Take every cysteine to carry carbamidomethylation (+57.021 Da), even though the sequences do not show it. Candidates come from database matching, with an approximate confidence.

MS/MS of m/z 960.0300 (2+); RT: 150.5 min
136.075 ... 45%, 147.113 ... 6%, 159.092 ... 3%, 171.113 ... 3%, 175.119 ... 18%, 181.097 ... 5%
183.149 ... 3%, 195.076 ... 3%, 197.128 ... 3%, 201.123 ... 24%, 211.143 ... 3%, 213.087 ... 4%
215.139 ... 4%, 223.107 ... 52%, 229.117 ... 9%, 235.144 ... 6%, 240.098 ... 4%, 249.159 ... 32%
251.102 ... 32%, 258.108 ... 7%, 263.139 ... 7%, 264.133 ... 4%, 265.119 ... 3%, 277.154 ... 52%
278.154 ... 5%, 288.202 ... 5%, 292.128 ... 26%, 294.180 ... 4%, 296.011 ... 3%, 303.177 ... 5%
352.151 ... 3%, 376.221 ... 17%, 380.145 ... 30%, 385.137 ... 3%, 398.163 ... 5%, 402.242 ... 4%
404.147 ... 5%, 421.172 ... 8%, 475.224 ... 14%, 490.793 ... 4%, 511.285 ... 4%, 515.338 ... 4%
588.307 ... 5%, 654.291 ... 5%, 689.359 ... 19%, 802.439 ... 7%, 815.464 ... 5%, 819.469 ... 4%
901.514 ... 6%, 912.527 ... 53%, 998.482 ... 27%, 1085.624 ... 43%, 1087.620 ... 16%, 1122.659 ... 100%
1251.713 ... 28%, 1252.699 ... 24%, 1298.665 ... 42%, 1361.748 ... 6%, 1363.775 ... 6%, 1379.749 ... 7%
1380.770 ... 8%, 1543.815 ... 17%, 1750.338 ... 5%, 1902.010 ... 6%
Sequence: YLVYQEPIPTAQLVQR with an M+1 precursor (highly likely, 90%)
Modified residues: none; Calculated monoisotopic mass: 1917.0360 Da; Matched intensity: 49%; Bonds covered: 11 of 15; Protein: Proteasome subunit alpha type-2 (PSMA2, P25787); Order not shown by the fragments: Y1-L2, P7-I8, T10-Q12
Ions assigned: 175.119 [y1] | 303.177 [y2] | 402.242 [y3] | 515.338 [y4] | 815.464 [y7] | 912.527 [y8] | 1122.659 [y10] | 1251.713 [y11] | 1379.749 [y12] | 277.154 [b2] | 376.221 [b3] | 1361.748 [y12-18] | 249.159 [a2] | 183.149 [int PI-28] | 211.143 [int PI] | 235.144 [int VY-28] | 240.098 [int QE-18] | 258.108 [int QE] | 263.139 [int VY] | 264.133 [int YQ-28] | 292.128 [int YQ] | 421.172 [int YQE] | 511.285 [int PTAQL] | 136.075 [immonium Y]

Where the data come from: This one is from Homo sapiens. The sample: material: colon mucosa biopsy (sigmoid); clinical group: ulcerative colitis (non-inflamed tissue); method: nanoLC C18, Q Exactive Plus, positive DDA, label-free. Fragmentation used: HCD.